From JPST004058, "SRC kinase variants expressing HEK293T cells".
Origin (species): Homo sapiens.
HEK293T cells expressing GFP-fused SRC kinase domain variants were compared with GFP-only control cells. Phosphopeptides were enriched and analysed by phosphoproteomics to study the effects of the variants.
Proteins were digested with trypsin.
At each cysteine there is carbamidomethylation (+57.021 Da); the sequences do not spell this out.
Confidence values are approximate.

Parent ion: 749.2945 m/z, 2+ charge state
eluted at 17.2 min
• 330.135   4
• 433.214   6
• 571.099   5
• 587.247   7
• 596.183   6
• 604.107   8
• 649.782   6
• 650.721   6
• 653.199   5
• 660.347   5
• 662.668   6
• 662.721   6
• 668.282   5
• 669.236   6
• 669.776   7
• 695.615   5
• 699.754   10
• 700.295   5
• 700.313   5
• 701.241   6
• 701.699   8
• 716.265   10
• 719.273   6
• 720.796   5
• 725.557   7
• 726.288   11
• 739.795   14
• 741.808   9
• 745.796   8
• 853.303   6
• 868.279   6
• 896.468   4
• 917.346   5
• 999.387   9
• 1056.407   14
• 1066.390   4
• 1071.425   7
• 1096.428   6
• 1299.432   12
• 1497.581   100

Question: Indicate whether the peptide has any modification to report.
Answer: Yes. The peptide carries the following: phosphorylation on Y3 and oxidation on M10.

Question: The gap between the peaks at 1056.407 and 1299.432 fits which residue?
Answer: The step is 243.025; tyrosine (Y) with phosphorylation has residue mass 243.030 and matches it.

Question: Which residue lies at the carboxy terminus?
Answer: Arginine, i.e. R.

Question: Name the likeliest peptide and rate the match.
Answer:
#1 VVY[Phospho]GDTDSVM[Oxidation]CR [almost certain, 99%]

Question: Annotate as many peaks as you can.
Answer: y9+ 1056.407; y10+ 1299.432; y11++ 699.754; y8+ 999.387; y5+ 668.282; prec-H3PO4++ 700.295